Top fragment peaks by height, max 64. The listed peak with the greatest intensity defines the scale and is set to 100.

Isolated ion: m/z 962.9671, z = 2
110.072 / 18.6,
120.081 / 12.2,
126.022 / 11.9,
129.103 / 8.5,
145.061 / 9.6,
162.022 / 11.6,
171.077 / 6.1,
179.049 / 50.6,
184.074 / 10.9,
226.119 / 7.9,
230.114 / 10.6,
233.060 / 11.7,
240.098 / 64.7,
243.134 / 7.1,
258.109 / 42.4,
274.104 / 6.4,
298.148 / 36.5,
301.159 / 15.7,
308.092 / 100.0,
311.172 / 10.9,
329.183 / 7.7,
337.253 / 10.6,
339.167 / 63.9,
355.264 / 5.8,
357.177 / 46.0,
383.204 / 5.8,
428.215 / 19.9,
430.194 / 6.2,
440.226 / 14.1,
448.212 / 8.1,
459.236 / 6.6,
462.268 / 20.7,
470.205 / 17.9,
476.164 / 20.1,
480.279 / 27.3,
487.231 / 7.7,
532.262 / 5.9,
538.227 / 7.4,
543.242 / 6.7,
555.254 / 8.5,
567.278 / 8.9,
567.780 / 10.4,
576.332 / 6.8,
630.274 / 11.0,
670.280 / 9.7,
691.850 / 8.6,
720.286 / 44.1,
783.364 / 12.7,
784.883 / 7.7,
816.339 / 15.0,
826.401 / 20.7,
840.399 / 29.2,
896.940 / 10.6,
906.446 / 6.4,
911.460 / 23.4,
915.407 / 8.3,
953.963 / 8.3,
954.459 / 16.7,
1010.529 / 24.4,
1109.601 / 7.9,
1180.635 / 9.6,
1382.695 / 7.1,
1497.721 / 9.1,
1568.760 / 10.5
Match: [+42.0106]-AGSVADSDAVVKLDDGHLN - very high
Calculated mass: 1923.9174 Da; Explained intensity: 52%; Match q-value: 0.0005; From protein: Galectin-related protein (Lgalsl, Q8VED9); Position in protein: 2-20; Taxon: Mus musculus
Labelled peaks:
  110.072 imm. H
  145.061 int. GS
  171.077 b2
  230.114 a3
  240.098 b3-H2O
  258.109 b3
  274.104 int. ADS
  329.183 a4
  339.167 b4-H2O
  357.177 b4
  383.204 y3
  428.215 b5
  440.226 y4
  538.227 y5-NH3
  543.242 b6
  555.254 y5
  630.274 b7
  670.280 y6
  691.850 y13 2+
  783.364 y7
  784.883 y15 2+
  816.339 b9
  840.399 b17 2+
  896.940 b18 2+
  906.446 y18 2+
  911.460 y8
  915.407 b10
  953.963 parent-H2O 2+
  954.459 parent-NH3 2+
  1010.529 y9
  1109.601 y10
  1180.635 y11
  1382.695 y13
  1497.721 y14
  1568.760 y15

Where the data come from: Biological source: Mus musculus. Sample conditions: material: liver; strain: C57BL/KS; genotype: Lepr db/+; health: lean control; time: age 15 weeks. The peptides were analyzed without enzymatic digestion. Fragmentation was carried out by HCD.